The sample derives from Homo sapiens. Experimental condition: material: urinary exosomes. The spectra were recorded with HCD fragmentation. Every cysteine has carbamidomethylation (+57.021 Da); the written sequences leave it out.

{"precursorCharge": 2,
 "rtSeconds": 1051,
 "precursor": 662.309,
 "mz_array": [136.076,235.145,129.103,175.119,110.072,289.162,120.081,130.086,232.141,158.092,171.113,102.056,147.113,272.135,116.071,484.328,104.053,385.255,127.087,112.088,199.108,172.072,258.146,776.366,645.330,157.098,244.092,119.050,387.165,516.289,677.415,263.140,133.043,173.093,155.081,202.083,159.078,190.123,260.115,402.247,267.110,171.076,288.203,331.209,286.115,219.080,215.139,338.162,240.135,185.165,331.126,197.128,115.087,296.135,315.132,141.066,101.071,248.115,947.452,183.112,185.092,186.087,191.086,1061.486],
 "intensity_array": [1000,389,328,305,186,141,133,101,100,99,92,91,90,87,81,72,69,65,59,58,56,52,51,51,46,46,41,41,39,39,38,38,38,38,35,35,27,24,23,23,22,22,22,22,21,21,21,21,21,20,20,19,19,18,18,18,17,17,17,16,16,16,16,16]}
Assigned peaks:
m/z 102.056: imm E
m/z 104.053: imm M
m/z 112.088: imm R-NH3
m/z 129.103: int. VG-CO
m/z 136.076: imm Y
m/z 157.098: int. VG
m/z 158.092: y1-NH3
m/z 171.113: int. AV
m/z 172.072: int. NG
m/z 175.119: y1
m/z 186.087: int. NA
m/z 232.141: y2
m/z 235.145: a2
m/z 244.092: int. EN
m/z 263.140: b2
m/z 286.115: int. NGN
m/z 315.132: int. ENA
m/z 331.209: y3
m/z 402.247: y4
m/z 516.289: y5
m/z 645.330: y6
m/z 776.366: y7
m/z 1061.486: y10
Sequence: YVNGNMENAVGR (0.99)
Calculated mass: 1322.6037 Da; Intensity explained: 62%; From protein: Neprilysin (MME, P08473); Taxon: Homo sapiens; Precursor neutral mass: 1322.603 Da; Order not fixed by the main ion series: Y1-V2, N3-N5